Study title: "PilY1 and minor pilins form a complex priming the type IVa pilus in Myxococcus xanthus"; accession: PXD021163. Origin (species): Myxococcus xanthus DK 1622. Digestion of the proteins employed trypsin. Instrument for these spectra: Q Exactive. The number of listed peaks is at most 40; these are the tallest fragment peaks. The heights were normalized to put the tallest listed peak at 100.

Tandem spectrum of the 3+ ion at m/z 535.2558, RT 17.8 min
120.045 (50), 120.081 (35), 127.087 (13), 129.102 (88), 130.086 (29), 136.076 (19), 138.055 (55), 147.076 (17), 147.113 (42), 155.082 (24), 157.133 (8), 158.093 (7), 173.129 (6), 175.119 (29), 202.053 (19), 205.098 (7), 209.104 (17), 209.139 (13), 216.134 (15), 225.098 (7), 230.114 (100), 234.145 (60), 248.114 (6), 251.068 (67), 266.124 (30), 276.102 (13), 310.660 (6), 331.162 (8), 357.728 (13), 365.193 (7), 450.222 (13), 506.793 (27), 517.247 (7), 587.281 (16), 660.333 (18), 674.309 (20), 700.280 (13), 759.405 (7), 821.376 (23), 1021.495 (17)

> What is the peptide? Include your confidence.
- AM[Oxidation]GAHVTVFSHTDSK (almost certain)

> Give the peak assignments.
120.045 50 unassigned
120.081 35 imm F
127.087 13 unassigned
129.102 88 y1-H2O
130.086 29 y1-NH3
136.076 19 unassigned
138.055 55 unassigned
147.076 17 unassigned
147.113 42 y1
155.082 24 b2-CH4SO
157.133 8 unassigned
158.093 7 unassigned
173.129 6 unassigned
175.119 29 unassigned
202.053 19 unassigned
205.098 7 unassigned
209.104 17 unassigned
209.139 13 unassigned
216.134 15 y2-H2O
225.098 7 unassigned
230.114 100 unassigned
234.145 60 y2
248.114 6 unassigned
251.068 67 unassigned
266.124 30 internal-GAH
276.102 13 b3
310.660 6 unassigned
331.162 8 y3-H2O
357.728 13 unassigned
365.193 7 internal-GAHV
450.222 13 y4
506.793 27 unassigned
517.247 7 unassigned
587.281 16 y5
660.333 18 unassigned
674.309 20 y6
700.280 13 unassigned
759.405 7 unassigned
821.376 23 y7
1021.495 17 y9

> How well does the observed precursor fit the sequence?
The error is -0.3 ppm, given a calculated m/z of 535.2560.

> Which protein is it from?
Oxidoreductase, zinc-binding dehydrogenase family (MXAN_7323, Q1CVY7), residues 197 to 211.

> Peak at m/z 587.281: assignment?
You are looking at y5 at m/z 587.281, which corresponds to the last 5 residues (HTDSK), charge 1+.